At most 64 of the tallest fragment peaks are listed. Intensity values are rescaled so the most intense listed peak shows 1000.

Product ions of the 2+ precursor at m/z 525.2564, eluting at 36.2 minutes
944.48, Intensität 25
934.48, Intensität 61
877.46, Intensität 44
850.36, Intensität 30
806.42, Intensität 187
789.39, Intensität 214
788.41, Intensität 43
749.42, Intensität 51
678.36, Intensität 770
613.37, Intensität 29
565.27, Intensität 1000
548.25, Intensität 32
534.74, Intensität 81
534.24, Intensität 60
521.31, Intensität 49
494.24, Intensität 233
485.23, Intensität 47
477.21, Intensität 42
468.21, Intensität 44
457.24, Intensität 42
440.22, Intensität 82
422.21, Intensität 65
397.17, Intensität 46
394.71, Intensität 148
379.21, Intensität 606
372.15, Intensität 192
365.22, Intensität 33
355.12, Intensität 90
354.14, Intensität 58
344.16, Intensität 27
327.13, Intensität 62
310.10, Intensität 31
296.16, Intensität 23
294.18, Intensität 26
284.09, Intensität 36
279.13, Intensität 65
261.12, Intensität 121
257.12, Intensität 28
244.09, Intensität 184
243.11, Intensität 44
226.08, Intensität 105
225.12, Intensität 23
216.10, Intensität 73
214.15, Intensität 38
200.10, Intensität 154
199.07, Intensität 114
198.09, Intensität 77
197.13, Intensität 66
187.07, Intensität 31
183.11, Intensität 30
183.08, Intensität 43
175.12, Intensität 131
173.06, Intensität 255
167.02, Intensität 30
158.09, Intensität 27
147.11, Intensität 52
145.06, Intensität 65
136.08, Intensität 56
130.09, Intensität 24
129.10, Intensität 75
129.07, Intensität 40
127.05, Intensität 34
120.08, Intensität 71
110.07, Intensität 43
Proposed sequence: N[Deamidated]GAQIADGFR (99%)
Modified residues: deamidation on N1 | Formula: C44H68N14O16 | Error: +4.3 ppm | Cleavages seen: 8 of 9 | Taxon: Homo sapiens | Measured neutral mass: 1048.498 Da
Annotated peaks:
  120.08 F immonium
  129.07 int GA
  145.06 a2
  158.09 y1-NH3
  173.06 b2
  175.12 y1
  187.07 int AD
  200.10 int AQ
  216.10 a3
  226.08 b3-H2O
  244.09 b3
  257.12 int GAQ
  344.16 a4
  354.14 b4-H2O
  355.12 b4-NH3
  372.15 b4
  379.21 y3
  394.71 y7-H2O++
  457.24 a5
  468.21 b5-NH3
  477.21 y4-NH3
  485.23 b5
  494.24 y4
  548.25 y5-NH3
  565.27 y5
  678.36 y6
  788.41 y7-H2O
  789.39 y7-NH3
  806.42 y7
  877.46 y8
  934.48 y9

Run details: The sample originates from Homo sapiens. Digest: trypsin. The method of fragmentation was HCD.